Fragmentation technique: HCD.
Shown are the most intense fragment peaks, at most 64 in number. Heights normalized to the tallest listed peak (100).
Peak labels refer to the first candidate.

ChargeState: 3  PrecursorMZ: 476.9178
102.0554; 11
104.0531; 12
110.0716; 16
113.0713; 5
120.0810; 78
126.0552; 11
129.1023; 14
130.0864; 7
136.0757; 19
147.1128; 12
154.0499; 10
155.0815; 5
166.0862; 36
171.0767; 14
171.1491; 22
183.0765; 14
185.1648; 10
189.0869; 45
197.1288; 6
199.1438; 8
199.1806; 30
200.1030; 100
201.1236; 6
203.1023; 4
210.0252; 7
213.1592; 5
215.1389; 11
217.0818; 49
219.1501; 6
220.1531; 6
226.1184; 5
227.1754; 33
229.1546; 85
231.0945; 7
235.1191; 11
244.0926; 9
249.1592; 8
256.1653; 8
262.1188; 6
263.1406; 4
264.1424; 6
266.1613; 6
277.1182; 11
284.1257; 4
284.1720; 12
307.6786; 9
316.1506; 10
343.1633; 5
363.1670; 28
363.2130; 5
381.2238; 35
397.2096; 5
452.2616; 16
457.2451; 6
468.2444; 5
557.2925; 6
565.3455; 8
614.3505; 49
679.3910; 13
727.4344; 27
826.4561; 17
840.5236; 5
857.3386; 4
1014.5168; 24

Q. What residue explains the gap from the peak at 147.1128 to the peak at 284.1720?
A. Here the gap is 137.0592, a match for histidine (H) with its residue mass of 137.0589.

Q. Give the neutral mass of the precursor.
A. 1427.732 Da; that is (m/z − 1.00728) times 3.

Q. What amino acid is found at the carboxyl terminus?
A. Lysine [K].

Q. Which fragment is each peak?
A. 147.11 -> y1; 284.17 -> y2; 381.22 -> y3; 452.26 -> y4; 565.35 -> y5; 679.39 -> y6; 826.46 -> y7; 1014.52 -> y9; 557.29 -> y10²⁺; 217.08 -> b2; 316.15 -> b3; 129.10 -> y1-H2O; 130.09 -> y1-NH3; 266.16 -> y2-H2O; 363.21 -> y3-H2O; 397.21 -> b4-H2O; 189.09 -> a2; 256.17 -> VVG internal; 102.06 -> Imm-E; 104.05 -> Imm-M; 110.07 -> Imm-H; 120.08 -> Imm-F

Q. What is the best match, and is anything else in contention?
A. SEVVGMFNIAPHK - confident